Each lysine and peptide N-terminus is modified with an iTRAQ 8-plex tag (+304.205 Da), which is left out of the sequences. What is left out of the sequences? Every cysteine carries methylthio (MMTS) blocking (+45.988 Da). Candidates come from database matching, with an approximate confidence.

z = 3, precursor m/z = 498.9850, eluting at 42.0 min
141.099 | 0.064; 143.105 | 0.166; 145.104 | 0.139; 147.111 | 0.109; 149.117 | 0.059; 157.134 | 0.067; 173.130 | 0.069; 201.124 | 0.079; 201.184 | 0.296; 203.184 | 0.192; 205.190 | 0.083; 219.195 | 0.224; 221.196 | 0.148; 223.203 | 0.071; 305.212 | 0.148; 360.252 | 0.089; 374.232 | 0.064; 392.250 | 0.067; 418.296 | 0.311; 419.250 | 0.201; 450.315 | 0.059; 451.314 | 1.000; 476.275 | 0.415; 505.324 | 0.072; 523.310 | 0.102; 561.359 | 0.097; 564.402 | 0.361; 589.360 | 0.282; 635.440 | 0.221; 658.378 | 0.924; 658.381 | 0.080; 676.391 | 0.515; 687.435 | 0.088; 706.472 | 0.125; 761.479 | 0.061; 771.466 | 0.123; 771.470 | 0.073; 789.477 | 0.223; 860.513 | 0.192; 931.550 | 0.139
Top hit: NGLSLAALK (prob. 0.99)
Bond coverage: 8 of 8
Measured neutral mass: 1493.933 Da
Ion assignments:
173.130  int. LS-CO
201.124  int. LS
305.212  intact tag
419.250  b1
451.314  y1
476.275  b2
561.359  a3
564.402  y2
589.360  b3
635.440  y3
658.381  b4-H2O
676.391  b4
706.472  y4
761.479  a5
771.466  b5-H2O
789.477  b5
860.513  b6
931.550  b7

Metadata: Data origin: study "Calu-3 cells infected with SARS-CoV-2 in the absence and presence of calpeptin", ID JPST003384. Organism(s): Homo sapiens. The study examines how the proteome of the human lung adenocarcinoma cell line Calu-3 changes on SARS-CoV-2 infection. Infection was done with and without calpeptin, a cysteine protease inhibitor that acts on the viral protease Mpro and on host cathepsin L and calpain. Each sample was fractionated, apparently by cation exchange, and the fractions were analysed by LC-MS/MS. Sample conditions: strain: Calu-3; material: cells. Cleavage enzyme: trypsin. Measured on TripleTOF 5600.